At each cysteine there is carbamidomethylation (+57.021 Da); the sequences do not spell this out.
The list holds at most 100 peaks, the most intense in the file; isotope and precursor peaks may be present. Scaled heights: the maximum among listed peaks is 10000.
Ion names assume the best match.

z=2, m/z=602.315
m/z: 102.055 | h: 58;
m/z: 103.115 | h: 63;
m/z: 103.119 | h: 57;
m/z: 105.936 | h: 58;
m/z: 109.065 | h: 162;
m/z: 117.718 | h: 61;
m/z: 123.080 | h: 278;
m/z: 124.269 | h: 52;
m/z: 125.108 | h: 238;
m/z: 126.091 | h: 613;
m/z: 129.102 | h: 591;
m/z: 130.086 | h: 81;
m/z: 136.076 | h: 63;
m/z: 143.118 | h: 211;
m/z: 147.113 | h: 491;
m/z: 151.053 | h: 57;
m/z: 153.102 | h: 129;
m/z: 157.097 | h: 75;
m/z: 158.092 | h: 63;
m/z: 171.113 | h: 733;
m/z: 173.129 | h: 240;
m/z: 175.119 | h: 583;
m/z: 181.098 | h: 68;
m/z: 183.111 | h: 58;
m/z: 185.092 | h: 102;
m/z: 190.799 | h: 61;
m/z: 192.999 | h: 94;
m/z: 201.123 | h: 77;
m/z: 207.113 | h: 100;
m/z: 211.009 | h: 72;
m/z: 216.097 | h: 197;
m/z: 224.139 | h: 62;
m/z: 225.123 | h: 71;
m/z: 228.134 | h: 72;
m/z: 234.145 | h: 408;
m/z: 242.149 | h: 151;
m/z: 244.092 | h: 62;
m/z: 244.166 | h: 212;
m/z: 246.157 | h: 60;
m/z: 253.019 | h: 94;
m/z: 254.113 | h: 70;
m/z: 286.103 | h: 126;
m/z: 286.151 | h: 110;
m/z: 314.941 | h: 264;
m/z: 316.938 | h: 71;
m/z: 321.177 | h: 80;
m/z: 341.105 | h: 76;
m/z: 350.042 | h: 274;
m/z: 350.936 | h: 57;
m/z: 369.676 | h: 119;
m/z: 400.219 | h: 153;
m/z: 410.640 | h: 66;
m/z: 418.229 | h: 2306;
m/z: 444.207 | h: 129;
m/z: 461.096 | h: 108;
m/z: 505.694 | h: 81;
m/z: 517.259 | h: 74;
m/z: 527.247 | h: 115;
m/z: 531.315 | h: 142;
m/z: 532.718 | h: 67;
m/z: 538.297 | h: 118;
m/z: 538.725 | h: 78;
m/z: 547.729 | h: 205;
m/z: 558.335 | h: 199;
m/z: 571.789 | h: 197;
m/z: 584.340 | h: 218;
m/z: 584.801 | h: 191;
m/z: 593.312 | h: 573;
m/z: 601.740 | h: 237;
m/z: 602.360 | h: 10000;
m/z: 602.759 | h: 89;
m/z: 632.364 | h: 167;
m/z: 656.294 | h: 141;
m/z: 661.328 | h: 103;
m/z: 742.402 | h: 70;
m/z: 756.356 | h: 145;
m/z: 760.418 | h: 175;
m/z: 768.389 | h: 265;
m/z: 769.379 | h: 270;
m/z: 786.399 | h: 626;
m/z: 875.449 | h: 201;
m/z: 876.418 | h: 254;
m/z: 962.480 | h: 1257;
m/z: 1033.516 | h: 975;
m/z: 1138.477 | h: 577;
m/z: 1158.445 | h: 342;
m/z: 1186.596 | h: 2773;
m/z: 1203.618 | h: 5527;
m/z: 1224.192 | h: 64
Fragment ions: 147.113 = y1 +K | 234.145 = y2 +S | 321.177 = y3 +S | 418.229 = y4 +P | 531.315 = y5 +L | 632.364 = y6 +T | 760.418 = y7 +Q | 875.449 = y8 +D | 962.480 = y9 +S | 1033.516 = y10 +A | 517.259 = y10++ | 171.113 = b1 +[Acetyl]-K | 242.149 = b2 +A | 444.207 = b4 +SD | 786.399 = b7 +QTL | 129.102 = y1-H2O | 130.086 = y1-NH3 | 400.219 = y4-H2O | 742.402 = y7-H2O | 224.139 = b2-H2O | 225.123 = b2-NH3 | 656.294 = b6-NH3 | 768.389 = b7-H2O | 769.379 = b7-NH3 | 143.118 = a1 | 593.312 = prec-H2O++ | 1203.618 = prec
Possible peptides:
- [Acetyl]-KASDQTLPSSK (0.90)
Formula: C50H86N14O20; Theoretical neutral mass: 1202.6143 Da; Intensity explained: 42%

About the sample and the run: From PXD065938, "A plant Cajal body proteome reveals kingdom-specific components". In terms of species, the sample is from Nicotiana benthamiana. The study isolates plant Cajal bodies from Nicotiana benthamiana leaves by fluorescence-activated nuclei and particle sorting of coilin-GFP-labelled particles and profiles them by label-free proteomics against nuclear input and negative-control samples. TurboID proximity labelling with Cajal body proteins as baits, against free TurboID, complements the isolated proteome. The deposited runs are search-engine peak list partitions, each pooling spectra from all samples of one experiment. Experimental condition: material: leaf nuclear fractions and isolated Cajal bodies; extract: fluorescence-activated sorted nuclei and particles, crosslink reversed; method: label-free, Orbitrap Exploris 480, top20 HCD; pooled peak list. The peptides result from digestion with trypsin. Fragment m/z values are singly charged equivalents where a charge could be assigned, and as recorded otherwise.